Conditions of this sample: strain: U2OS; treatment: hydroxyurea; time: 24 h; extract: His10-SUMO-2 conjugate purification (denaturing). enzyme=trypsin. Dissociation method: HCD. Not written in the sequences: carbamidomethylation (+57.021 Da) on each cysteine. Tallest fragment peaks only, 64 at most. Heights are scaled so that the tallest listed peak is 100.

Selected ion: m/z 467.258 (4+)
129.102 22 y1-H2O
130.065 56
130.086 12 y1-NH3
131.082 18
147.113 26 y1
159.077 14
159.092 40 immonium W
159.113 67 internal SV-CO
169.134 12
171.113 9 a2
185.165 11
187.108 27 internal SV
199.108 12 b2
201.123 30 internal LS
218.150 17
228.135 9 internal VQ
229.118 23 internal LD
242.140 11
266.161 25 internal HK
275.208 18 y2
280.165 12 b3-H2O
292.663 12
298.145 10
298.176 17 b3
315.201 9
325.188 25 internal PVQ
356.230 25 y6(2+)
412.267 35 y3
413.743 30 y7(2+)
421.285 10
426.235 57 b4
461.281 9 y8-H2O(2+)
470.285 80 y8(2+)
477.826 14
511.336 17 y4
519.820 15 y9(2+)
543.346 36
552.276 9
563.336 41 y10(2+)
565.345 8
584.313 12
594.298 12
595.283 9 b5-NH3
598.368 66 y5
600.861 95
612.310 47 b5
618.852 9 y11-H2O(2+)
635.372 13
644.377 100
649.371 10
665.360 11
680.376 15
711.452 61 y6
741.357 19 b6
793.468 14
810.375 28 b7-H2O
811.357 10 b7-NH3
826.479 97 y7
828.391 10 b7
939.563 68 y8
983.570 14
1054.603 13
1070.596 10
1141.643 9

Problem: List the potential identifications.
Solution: TPVQWESVLDLSVHKK (98%)

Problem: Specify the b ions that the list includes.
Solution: b2, b3, b4, b5, b6 and b7.

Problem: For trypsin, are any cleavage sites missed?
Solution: 1, namely after K15.

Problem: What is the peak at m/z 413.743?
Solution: Assignment for m/z 413.743: y7(2+), i.e. the last 7 residues (DLSVHKK), charge 2+.